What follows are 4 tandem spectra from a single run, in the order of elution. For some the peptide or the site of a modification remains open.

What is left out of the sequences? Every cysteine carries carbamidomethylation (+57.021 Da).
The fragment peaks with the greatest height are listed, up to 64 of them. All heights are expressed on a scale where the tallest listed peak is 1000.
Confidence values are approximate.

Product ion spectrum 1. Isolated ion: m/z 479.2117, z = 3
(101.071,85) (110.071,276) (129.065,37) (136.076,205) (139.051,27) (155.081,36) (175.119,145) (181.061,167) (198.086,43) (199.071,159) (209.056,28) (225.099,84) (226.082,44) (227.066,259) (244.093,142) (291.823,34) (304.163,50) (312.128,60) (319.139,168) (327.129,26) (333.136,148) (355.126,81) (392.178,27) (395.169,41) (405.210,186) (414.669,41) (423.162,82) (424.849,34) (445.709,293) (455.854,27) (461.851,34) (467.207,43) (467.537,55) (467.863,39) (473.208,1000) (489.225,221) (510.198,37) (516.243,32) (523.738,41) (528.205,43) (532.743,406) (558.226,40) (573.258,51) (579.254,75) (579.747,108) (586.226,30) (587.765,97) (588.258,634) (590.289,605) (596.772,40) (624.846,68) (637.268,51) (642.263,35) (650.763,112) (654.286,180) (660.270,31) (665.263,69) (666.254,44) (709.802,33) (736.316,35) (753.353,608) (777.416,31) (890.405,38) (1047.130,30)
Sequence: QDQSSHYGQTER, probability 0.99
Mods: none; Molecular formula: C57H86N20O24; Calculated mass: 1434.6124 Da; Source protein: Repetin (RPTN, Q6XPR3); Position in protein: 397-408
Matched peaks:
101.071 a1
110.071 Imm-H
136.076 Imm-Y
175.119 y1
225.099 internal SH
226.082 b2-H2O
227.066 b2-NH3
244.093 b2
304.163 y2
312.128 internal SSH
333.136 b6-H2O++
355.126 b3-NH3
405.210 y3
414.669 b7-H2O++
445.709 y7++
473.208 parent-H2O+++
489.225 y8++
516.243 y4-NH3
523.738 y9-H2O++
528.205 b5-H2O
532.743 y9++
558.226 b10-NH3++
573.258 y5-NH3
587.765 y10-H2O++
588.258 y10-NH3++
590.289 y5
596.772 y10++
654.286 y11++
665.263 b6-H2O
666.254 b6-NH3
753.353 y6
890.405 y7

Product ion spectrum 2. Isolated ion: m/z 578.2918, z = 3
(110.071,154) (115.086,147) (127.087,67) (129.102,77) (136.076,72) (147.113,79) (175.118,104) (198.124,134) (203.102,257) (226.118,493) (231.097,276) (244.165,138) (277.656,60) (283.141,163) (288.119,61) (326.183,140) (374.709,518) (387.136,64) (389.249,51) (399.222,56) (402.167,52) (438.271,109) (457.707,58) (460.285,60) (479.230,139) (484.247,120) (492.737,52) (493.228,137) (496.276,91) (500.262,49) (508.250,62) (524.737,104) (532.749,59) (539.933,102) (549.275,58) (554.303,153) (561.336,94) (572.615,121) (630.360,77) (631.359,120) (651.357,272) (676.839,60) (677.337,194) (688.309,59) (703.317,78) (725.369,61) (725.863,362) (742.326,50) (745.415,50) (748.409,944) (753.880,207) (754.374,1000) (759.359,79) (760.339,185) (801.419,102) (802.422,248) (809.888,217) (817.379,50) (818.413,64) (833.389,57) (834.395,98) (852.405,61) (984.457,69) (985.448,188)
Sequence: PQGPPQQ[Deamidated]GGHPPPPQGR, probability 0.50; PQGPPQ[Deamidated]QGGHPPPPQGR, probability 0.40
Too few site-determining ions to place the modification firmly.
Source protein: Salivary acidic proline-rich phosphoprotein 1/2 (PRH1, P02810); Position in protein: 91-107
Matched peaks (best match):
110.071 Imm-H
175.118 y1
198.124 a2
226.118 b2
277.656 y5++
283.141 b3
326.183 y6++
374.709 y7++
484.247 y14+++
493.228 b10++
500.262 y10++
532.749 b11-H2O++
554.303 y5
572.615 parent-NH3+++
651.357 y6
677.337 y13++
725.863 y14++
748.409 y7
754.374 y15++
809.888 y16-NH3++
985.448 b10

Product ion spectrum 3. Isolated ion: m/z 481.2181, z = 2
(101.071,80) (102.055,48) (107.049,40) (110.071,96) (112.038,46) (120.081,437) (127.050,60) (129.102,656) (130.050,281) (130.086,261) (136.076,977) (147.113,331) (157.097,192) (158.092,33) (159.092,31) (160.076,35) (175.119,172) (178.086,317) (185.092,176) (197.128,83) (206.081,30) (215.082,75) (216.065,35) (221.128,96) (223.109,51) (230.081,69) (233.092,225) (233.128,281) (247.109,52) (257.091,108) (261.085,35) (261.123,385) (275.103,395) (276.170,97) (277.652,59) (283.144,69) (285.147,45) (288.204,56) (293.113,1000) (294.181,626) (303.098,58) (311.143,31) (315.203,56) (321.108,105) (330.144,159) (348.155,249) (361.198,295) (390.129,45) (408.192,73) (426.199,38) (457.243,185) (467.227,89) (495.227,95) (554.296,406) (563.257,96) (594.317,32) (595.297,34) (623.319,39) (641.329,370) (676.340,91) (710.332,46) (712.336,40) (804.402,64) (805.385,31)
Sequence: [Acetyl]-DYSPYFK, probability 0.99
Mods: acetylation on the N-terminus; Molecular formula: C47H60N8O14; Calculated mass: 960.4229 Da
Matched peaks:
120.081 Imm-F
129.102 y1-H2O
130.050 a1
130.086 y1-NH3
136.076 Imm-Y
147.113 y1
157.097 internal SP-CO
185.092 internal SP
233.128 internal PY-CO
261.123 internal PY
276.170 y2-H2O
277.652 y4++
293.113 a2
294.181 y2
303.098 b2-H2O
321.108 b2
330.144 internal YSP-H2O
348.155 internal YSP
390.129 b3-H2O
408.192 internal PYF
457.243 y3
495.227 internal SPYF
554.296 y4
623.319 y5-H2O
641.329 y5

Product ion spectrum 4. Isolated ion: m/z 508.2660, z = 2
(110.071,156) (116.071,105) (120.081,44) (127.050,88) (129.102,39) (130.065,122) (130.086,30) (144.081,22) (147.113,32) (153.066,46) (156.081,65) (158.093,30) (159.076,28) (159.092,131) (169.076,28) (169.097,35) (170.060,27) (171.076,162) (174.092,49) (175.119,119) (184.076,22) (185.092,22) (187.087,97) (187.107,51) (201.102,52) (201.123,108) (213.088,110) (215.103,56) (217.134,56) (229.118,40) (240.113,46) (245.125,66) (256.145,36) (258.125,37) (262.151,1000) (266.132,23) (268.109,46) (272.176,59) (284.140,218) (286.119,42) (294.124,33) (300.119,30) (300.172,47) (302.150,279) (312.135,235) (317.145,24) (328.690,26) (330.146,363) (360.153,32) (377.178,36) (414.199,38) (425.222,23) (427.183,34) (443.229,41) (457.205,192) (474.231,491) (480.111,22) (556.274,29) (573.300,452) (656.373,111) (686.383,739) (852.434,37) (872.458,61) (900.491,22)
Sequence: [Acetyl]-TWLVPDSR, probability 0.99
Mods: acetylation on the N-terminus; Molecular formula: C46H70N12O14; Calculated mass: 1014.5134 Da; Source protein: Mucin-5B (MUC5B, Q9HC84); Position in protein: 5249-5256
Matched peaks:
116.071 a1
158.093 y1-NH3
159.092 Imm-W
175.119 y1
185.092 internal PD-CO
213.088 internal PD
245.125 y2-NH3
262.151 y2
272.176 internal WL-CO
300.119 internal PDS
300.172 internal WL
302.150 a2
312.135 b2-H2O
330.146 b2
360.153 y3-NH3
377.178 y3
425.222 b3-H2O
443.229 b3
457.205 y4-NH3
474.231 y4
556.274 y5-NH3
573.300 y5
686.383 y6
872.458 y7

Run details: The sample was taken from Homo sapiens. Digest: trypsin. How were the ions fragmented? By HCD.